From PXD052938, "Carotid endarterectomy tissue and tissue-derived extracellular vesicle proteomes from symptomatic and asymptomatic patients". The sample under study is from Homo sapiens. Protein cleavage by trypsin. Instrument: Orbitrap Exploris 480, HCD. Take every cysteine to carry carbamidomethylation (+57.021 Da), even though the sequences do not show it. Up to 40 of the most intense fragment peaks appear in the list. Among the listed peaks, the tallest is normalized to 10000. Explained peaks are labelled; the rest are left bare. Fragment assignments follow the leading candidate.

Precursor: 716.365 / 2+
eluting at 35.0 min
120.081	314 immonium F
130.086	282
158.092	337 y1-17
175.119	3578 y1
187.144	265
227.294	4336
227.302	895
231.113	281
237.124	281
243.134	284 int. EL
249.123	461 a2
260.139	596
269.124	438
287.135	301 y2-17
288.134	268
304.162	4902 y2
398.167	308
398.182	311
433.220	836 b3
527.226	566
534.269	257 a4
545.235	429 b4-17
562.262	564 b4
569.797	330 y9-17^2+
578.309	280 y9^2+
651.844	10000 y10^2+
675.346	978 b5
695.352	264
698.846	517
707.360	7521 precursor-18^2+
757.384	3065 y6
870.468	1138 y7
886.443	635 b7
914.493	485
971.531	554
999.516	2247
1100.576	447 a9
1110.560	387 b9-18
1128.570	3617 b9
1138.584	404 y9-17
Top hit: EFRELPNIEER
Conf.: near certain, 99%
Mods: none; Molecular formula: C62H98N18O21; Monoisotopic mass: 1430.7154 Da; Matched intensity: 76%; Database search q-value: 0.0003; Neutral mass: 1430.715 Da; Residues whose order the peaks leave open: P6-N7, I8-E9